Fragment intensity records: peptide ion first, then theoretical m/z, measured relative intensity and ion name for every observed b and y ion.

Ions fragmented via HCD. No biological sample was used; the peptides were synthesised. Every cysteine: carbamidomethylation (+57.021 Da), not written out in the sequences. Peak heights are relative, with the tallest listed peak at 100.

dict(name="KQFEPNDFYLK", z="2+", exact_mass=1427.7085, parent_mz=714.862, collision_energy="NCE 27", moz=[147.113, 257.161, 260.197, 404.229, 423.260, 430.201, 448.729, 503.735, 533.272, 570.329, 585.267, 641.809, 650.814, 685.356, 744.367, 799.398, 859.394, 896.451, 1006.463, 1025.494, 1169.526, 1172.562, 1282.610, 1300.621], intensity=[23, 13, 25, 9, 13, 4, 8, 4, 23, 28, 5, 22, 9, 4, 1, 3, 27, 98, 20, 27, 30, 100, 23, 32], assignment=["y1", "b2", "y2", "b3", "y3", "b7^2+", "y7^2+", "b8^2+", "b4", "y4", "b9^2+", "b10^2+", "y10^2+", "y5", "b6", "y6", "b7", "y7", "b8", "y8", "b9", "y9", "b10", "y10"])

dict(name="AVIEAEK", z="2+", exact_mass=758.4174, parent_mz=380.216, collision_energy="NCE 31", moz=[147.113, 171.113, 276.155, 295.163, 347.193, 413.239, 476.235, 589.319, 688.388], intensity=[33, 37, 24, 3, 66, 1, 47, 100, 8], assignment=["y1", "b2", "y2", "y5^2+", "y3", "b4", "y4", "y5", "y6"])

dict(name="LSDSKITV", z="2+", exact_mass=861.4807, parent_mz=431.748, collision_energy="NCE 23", moz=[118.086, 201.123, 219.134, 316.150, 373.208, 375.206, 460.313, 531.277, 547.345, 644.361, 662.372, 745.409, 749.404], intensity=[31, 83, 15, 4, 10, 4, 5, 20, 15, 11, 79, 11, 100], assignment=["y1", "b2", "y2", "b3", "b7^2+", "y7^2+", "y4", "b5", "y5", "b6", "y6", "b7", "y7"])

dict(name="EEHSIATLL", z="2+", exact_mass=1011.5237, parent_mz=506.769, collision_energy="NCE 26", moz=[132.102, 245.186, 346.234, 384.680, 396.151, 441.222, 483.183, 596.267, 667.305, 768.352, 881.436], intensity=[77, 43, 3, 10, 5, 7, 9, 17, 33, 100, 33], assignment=["y1", "y2", "y3", "b7^2+", "b3", "b8^2+", "b4", "b5", "b6", "b7", "b8"])

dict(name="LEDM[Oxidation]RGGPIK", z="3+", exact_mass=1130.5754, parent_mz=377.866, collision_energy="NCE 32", moz=[147.113, 243.134, 260.197, 314.200, 357.250, 387.718, 388.174, 414.271, 436.700, 445.232, 471.293, 509.753, 627.394, 775.340, 872.393], intensity=[100, 15, 4, 3, 5, 33, 3, 2, 1, 20, 9, 28, 2, 8, 9], assignment=["y1", "b2", "y2", "y6^2+", "y3", "y7^2+", "b7^2+", "y4", "b8^2+", "y8^2+", "y5", "y9^2+", "y6", "b7", "b8"])

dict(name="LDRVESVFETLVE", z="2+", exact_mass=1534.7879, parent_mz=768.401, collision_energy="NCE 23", moz=[148.060, 229.118, 247.129, 360.213, 461.261, 538.275, 588.798, 613.330, 645.340, 694.875, 737.372, 799.431, 946.499, 1075.542, 1176.589, 1289.674], intensity=[13, 10, 83, 13, 7, 28, 96, 23, 100, 70, 19, 26, 20, 28, 41, 70], assignment=["y1", "b2", "y2", "y3", "y4", "b9^2+", "b10^2+", "b5", "b11^2+", "b12^2+", "y6", "b7", "b8", "b9", "b10", "b11"])

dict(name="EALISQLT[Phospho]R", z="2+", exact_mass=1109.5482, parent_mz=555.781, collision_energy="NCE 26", moz=[175.119, 201.087, 314.171, 342.657, 356.133, 399.199, 427.255, 455.742, 469.217, 514.287, 597.276, 684.308, 797.392, 910.476], intensity=[5, 27, 32, 1, 2, 6, 4, 4, 4, 1, 5, 100, 36, 14], assignment=["y1", "b2", "b3", "y5^2+", "y2", "y6^2+", "b4", "y7^2+", "y3", "b5", "y4", "y5", "y6", "y7"])

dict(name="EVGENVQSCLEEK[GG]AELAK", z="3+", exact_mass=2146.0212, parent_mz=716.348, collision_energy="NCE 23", moz=[147.113, 218.150, 229.118, 286.140, 331.234, 387.229, 415.182, 451.751, 460.277, 516.272, 529.225, 531.314, 572.814, 628.294, 652.829, 696.345, 756.352, 760.375, 773.452, 809.909, 866.930, 902.494, 931.452, 959.962, 965.447, 1003.415, 1009.497, 1031.537, 1144.621, 1304.651, 1391.683, 1519.742], intensity=[5, 5, 16, 2, 5, 2, 2, 4, 4, 6, 1, 6, 7, 3, 9, 47, 2, 57, 5, 36, 63, 6, 8, 100, 2, 1, 2, 7, 3, 3, 5, 2], assignment=["y1", "y2", "b2", "b3", "y3", "y6^2+", "b4", "y7^2+", "y4", "y8^2+", "b5", "y5", "y9^2+", "b6", "y10^2+", "y11^2+", "b7", "y12^2+", "y6", "y13^2+", "y14^2+", "y7", "y15^2+", "y16^2+", "b16^2+", "b9", "y17^2+", "y8", "y9", "y10", "y11", "y12"])

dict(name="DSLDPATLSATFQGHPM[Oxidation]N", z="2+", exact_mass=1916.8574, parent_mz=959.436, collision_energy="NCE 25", moz=[203.066, 316.150, 377.149, 431.177, 514.208, 528.230, 571.229, 599.267, 660.306, 699.288, 700.315, 744.351, 801.865, 813.399, 846.356, 858.406, 900.431, 947.404, 971.468, 1018.441, 1072.516, 1105.473, 1218.557, 1319.605, 1390.642, 1487.695], intensity=[8, 6, 18, 25, 3, 4, 16, 12, 2, 9, 19, 100, 11, 28, 17, 3, 11, 26, 3, 22, 3, 58, 18, 10, 2, 9], assignment=["b2", "b3", "y3", "b4", "y4", "b5", "y5", "b6", "y12^2+", "y6", "b7", "y14^2+", "y15^2+", "b8", "y7", "y16^2+", "b9", "y8", "b10", "y9", "b11", "y10", "y11", "y12", "y13", "y14"])

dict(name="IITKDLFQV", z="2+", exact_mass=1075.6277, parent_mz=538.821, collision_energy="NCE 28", moz=[118.086, 227.175, 246.145, 328.223, 393.213, 416.252, 480.282, 571.345, 621.324, 684.429, 749.419, 831.497, 850.467, 959.556, 963.551], intensity=[12, 44, 12, 4, 3, 4, 4, 7, 1, 15, 6, 37, 100, 12, 14], assignment=["y1", "b2", "y2", "b3", "y3", "b7^2+", "b8^2+", "b5", "y5", "b6", "y6", "b7", "y7", "b8", "y8"])

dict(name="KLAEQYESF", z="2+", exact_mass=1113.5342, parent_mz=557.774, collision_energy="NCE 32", moz=[166.086, 242.186, 253.118, 313.223, 382.161, 442.266, 475.235, 570.325, 733.388, 862.430, 949.463], intensity=[100, 3, 83, 6, 3, 8, 2, 26, 28, 43, 23], assignment=["y1", "b2", "y2", "b3", "y3", "b4", "b8^2+", "b5", "b6", "b7", "b8"])

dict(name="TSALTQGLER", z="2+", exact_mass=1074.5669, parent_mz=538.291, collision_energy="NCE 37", moz=[175.119, 189.087, 260.124, 304.162, 352.190, 373.208, 417.246, 474.267, 602.326, 659.336, 703.373, 816.457, 887.495, 974.527], intensity=[25, 24, 27, 6, 2, 4, 4, 43, 34, 6, 100, 41, 41, 7], assignment=["y1", "b2", "b3", "y2", "y6^2+", "b4", "y3", "y4", "y5", "b7", "y6", "y7", "y8", "y9"])

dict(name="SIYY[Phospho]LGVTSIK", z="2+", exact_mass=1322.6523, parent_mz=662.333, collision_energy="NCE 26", moz=[147.113, 201.123, 260.197, 347.229, 364.187, 448.277, 547.345, 562.275, 604.366, 607.216, 618.817, 717.451, 720.300, 777.322, 960.480, 1123.543], intensity=[3, 19, 1, 3, 7, 7, 3, 100, 21, 10, 4, 23, 2, 1, 20, 51], assignment=["y1", "b2", "y2", "y3", "b3", "y4", "y5", "y9^2+", "y6", "b4", "y10^2+", "y7", "b5", "b6", "y8", "y9"])